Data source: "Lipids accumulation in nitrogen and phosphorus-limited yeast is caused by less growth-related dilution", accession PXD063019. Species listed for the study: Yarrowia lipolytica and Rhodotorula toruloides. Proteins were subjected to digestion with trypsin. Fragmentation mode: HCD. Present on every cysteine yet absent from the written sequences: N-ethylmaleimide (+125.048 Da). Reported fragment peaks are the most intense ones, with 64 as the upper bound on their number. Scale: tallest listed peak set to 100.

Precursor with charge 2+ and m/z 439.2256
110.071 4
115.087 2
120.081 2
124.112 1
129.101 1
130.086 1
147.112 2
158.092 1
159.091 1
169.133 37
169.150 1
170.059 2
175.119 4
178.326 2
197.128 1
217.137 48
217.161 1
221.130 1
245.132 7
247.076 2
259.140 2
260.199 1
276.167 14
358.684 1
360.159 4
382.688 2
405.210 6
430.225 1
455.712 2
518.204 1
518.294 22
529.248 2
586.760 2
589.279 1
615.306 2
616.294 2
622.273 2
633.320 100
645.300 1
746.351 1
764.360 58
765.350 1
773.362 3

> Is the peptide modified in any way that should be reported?
No, none to report.

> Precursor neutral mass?
From (m/z − 1.00728) × 2 we get 876.437 Da.

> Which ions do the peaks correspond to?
[(175.119, "y1"), (276.167, "y2"), (405.210, "y3"), (518.294, "y4"), (633.320, "y5"), (764.360, "y6"), (382.688, "y6^2+"), (245.132, "b2"), (360.159, "b3"), (158.092, "y1-NH3"), (259.140, "y2-NH3"), (615.306, "y5-H2O"), (616.294, "y5-NH3"), (746.351, "y6-H2O"), (217.137, "a2"), (430.225, "precursor-H2O^2+"), (247.076, "int(MD)")]

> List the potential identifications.
IMDLETR [0.99]